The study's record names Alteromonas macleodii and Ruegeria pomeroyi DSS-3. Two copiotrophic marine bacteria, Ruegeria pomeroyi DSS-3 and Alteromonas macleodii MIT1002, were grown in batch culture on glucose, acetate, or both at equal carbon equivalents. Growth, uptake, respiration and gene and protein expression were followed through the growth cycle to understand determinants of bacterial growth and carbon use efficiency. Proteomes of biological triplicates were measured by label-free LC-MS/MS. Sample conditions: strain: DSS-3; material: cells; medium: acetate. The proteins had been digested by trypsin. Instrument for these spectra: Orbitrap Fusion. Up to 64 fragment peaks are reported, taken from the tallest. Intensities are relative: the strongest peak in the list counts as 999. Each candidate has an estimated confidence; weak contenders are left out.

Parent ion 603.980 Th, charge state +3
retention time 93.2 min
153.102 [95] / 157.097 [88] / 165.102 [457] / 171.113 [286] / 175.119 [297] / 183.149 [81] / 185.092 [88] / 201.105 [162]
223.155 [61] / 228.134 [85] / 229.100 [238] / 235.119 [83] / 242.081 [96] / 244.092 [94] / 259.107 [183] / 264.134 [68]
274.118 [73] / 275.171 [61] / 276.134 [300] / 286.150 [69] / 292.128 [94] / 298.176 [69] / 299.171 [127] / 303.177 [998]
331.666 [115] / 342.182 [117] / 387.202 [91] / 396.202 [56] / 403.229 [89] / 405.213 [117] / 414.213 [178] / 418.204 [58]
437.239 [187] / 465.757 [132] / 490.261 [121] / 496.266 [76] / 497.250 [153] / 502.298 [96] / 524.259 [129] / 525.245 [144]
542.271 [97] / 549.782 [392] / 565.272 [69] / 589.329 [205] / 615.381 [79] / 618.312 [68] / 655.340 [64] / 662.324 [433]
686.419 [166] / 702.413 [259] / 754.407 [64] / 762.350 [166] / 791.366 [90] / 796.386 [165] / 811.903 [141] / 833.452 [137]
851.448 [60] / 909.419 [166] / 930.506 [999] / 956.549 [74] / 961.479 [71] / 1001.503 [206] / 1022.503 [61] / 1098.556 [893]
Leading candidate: AVQYLHPPIEPFDQR
Chance of being right: 99%
Chemical formula: C84H124N22O23
Monoisotopic mass: 1808.9210 Da
Explained intensity: 44%
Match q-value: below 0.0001
Ion assignments:
153.102	b2-H2O
171.113	b2
175.119	y1
286.150	y2-NH3
299.171	b3
303.177	y2
331.666	y5++
405.213	int. QYL
414.213	int. YLH
418.204	y3
437.239	int. PPIE
542.271	int. QYLH
549.782	y9++
565.272	y4
618.312	y10++
662.324	y5
791.366	y6
811.903	y13-NH3++
1001.503	y8
1098.556	y9
Looks chimeric with: AAVQEGVVVGGGVALVQAGK, 3+, precursor 603.68. Ions: y3 275.171, y4 403.229, y5 502.298, y6 615.381, b7 655.340, y7 686.419, b8 754.407, y11 956.549